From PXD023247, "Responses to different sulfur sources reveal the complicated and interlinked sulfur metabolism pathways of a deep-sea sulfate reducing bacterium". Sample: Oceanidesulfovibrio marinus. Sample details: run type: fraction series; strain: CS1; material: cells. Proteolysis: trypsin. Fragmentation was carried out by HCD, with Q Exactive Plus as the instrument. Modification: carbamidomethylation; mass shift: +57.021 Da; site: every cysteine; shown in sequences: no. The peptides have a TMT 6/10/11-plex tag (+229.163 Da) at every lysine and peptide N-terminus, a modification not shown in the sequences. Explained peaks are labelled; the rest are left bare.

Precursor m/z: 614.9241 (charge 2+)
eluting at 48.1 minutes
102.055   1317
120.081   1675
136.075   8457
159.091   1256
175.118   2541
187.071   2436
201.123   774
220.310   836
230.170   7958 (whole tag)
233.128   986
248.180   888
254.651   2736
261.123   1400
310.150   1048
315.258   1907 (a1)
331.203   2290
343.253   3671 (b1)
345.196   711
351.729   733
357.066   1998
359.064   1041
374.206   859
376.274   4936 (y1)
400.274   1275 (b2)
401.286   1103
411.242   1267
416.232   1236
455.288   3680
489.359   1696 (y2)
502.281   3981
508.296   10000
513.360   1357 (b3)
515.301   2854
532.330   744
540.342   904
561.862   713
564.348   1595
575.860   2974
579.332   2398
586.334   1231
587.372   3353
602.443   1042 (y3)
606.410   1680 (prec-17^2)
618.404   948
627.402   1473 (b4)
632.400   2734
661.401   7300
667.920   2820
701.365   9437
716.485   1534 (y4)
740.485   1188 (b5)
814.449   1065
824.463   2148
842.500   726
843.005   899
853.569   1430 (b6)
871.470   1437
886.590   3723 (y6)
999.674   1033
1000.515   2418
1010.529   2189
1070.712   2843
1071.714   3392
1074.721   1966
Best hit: IGLNLIK - almost certain
Mods: only the fixed ones | Backbone bonds with an ion: 6 of 6 | Protein's organism: Oceanidesulfovibrio marinus